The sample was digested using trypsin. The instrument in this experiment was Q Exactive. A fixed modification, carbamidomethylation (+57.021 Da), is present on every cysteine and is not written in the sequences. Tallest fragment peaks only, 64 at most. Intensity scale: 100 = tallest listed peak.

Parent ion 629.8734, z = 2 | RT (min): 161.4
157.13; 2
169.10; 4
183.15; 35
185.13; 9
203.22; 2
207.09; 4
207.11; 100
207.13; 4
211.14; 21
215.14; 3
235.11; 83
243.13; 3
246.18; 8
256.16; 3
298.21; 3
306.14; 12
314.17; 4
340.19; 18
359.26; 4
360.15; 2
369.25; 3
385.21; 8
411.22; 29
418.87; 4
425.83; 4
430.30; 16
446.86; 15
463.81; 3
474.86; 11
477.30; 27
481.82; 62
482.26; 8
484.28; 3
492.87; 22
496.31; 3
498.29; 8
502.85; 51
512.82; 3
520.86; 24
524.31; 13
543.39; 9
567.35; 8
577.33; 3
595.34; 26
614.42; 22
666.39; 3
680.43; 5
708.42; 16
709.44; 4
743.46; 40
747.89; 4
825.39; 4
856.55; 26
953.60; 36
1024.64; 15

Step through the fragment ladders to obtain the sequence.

A neutral mass of 1257.732 Da follows from the precursor at m/z 629.8734 with charge 2+.

The y-ion series, read from the C-terminus, with a start of 19.018 (water plus a proton):
y2 246.18: +227.16 = a gap that fits K + V (order open)
y3 359.26: +113.08 = L/I
y4 430.30: +71.04 = A
y5 543.39: +113.09 = L/I
y6 614.42: +71.03 = A
y7 743.46: +129.04 = E
y8 856.55: +113.09 = L/I
y9 953.60: +97.05 = P
y10 1024.64: +71.04 = A
From the last y ion to the whole peptide (MH+): 234.10 = a gap that fits A + Y, or F + S, or H + P (order open)

b series, reading in from the N-terminus, initial value a proton (1.007):
b2 235.11: +234.10 = a gap that fits A + Y, or F + S, or H + P (order open)
b3 306.14: +71.03 = A

Combined: <234.10>APLEALAL<227.16>. These steps give only the mass of each gap. Mass does not tell L from I, so L stands for either.

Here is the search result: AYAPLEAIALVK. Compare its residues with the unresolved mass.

234.10 Da is AY, whose residues add up to 234.100.
227.16 Da is VK, whose residues add up to 227.163.
Its calculated mass is 1257.733 Da, and the precursor gives 1257.732.

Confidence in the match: 99%
Fragment ions: 157.13 is internal-AI-CO, 169.10 is internal-AP, 183.15 is internal-PL-CO, 185.13 is internal-AI, 207.11 is a2, 211.14 is internal-PL, 215.14 is internal-LE-CO, 235.11 is b2, 243.13 is internal-LE, 246.18 is y2, 256.16 is internal-AIA, 298.21 is internal-IAL, 306.14 is b3, 314.17 is internal-LEA, 340.19 is internal-PLE, 359.26 is y3, 369.25 is internal-AIAL, 385.21 is internal-EAIA, 411.22 is internal-APLE, 430.30 is y4, 477.30 is y9++, 512.82 is y10++, 524.31 is internal-PLEAI, 543.39 is y5, 595.34 is internal-PLEAIA, 614.42 is y6, 743.46 is y7, 856.55 is y8, 953.60 is y9, 1024.64 is y10